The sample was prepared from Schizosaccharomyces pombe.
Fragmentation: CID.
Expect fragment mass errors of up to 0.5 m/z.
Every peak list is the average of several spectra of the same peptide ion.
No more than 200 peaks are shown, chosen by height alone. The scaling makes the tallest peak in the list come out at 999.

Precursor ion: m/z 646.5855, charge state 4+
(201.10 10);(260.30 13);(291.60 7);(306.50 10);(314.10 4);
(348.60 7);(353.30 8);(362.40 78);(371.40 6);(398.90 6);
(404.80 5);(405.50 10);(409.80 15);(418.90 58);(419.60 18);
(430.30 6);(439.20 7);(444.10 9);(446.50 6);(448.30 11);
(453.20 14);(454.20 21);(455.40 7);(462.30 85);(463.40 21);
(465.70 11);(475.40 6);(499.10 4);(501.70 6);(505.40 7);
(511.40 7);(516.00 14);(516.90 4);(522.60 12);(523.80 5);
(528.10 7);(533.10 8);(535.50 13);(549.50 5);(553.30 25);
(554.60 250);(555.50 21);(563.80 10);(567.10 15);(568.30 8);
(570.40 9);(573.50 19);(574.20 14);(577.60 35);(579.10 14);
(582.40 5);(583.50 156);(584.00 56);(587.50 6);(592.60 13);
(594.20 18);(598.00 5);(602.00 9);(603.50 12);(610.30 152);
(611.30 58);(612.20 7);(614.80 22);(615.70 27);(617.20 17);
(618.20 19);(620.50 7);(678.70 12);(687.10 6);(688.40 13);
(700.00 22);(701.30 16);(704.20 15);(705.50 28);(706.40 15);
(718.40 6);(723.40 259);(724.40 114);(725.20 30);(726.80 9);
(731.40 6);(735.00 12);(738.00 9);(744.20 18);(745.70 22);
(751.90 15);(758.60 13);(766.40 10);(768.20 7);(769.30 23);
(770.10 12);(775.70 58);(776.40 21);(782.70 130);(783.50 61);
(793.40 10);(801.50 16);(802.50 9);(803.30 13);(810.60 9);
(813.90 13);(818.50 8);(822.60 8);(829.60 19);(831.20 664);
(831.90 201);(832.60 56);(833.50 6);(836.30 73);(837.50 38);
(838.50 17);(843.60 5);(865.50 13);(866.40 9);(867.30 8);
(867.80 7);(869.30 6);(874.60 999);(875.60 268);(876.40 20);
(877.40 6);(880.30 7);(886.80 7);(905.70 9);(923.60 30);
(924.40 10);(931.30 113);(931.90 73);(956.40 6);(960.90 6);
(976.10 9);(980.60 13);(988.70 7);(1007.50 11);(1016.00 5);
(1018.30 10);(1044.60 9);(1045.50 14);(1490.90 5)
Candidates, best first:
#1 HSTAGVGLISPPPHHDIYSIEDLK (prob. 0.90)
Modified residues: none; Matched intensity: 62%; Species: Schizosaccharomyces pombe; Residues the ladder does not order: H1-G5, P12-K24
Marked peaks: {"362.40": "b8++", "418.90": "b9++", "454.20": "b5", "455.40": "b5 M+1", "462.30": "b10++", "553.30": "b6", "554.60": "y14+++", "583.50": "y15+++", "610.30": "b7", "611.30": "b7 M+1", "705.50": "b8-H2O", "706.40": "b8-H2O M+1", "723.40": "b8", "724.40": "b8 M+1", "782.70": "y13++", "831.20": "y14++", "836.30": "b9", "874.60": "y15++", "923.60": "b10", "924.40": "b10 M+1", "931.30": "y16++"}